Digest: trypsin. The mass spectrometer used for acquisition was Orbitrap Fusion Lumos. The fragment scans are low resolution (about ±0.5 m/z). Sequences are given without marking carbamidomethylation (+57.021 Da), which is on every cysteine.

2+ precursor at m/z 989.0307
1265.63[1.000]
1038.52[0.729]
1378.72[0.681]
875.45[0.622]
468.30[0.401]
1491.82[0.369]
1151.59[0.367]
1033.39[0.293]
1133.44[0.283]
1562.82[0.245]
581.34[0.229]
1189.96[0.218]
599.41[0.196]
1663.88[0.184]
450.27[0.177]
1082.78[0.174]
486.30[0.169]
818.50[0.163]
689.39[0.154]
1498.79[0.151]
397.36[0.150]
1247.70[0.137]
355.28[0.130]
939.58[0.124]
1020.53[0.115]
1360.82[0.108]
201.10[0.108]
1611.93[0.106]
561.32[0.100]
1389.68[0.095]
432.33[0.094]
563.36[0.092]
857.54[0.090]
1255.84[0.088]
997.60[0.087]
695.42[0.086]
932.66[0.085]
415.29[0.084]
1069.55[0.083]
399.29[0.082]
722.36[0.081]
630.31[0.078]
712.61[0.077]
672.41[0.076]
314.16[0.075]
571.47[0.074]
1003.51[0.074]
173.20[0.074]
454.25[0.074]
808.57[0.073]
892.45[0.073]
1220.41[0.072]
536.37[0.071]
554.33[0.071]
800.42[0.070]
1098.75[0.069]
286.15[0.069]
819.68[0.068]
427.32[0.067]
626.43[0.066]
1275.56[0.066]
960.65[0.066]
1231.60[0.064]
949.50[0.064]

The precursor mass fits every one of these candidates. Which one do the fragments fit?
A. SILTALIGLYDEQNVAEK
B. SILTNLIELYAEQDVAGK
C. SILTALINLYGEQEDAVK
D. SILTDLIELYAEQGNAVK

C, SILTALINLYGEQEDAVK.

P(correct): 0.99
Peak labels: 432.33 (y4), 561.32 (y5), 689.39 (y6), 818.50 (y7), 875.45 (y8), 1038.52 (y9), 1151.59 (y10), 1265.63 (y11), 1378.72 (y12), 1491.82 (y13), 1562.82 (y14), 1663.88 (y15), 201.10 (b2), 314.16 (b3), 415.29 (b4), 486.30 (b5), 599.41 (b6), 712.61 (b7), 939.58 (b9), 672.41 (y6-NH3), 800.42 (y7-H2O), 1020.53 (y9-H2O), 1247.70 (y11-H2O), 397.36 (b4-H2O), 468.30 (b5-H2O), 581.34 (b6-H2O), 808.57 (b8-H2O), 173.20 (a2), 286.15 (a3), 571.47 (a6), 819.68 (y7 iso1)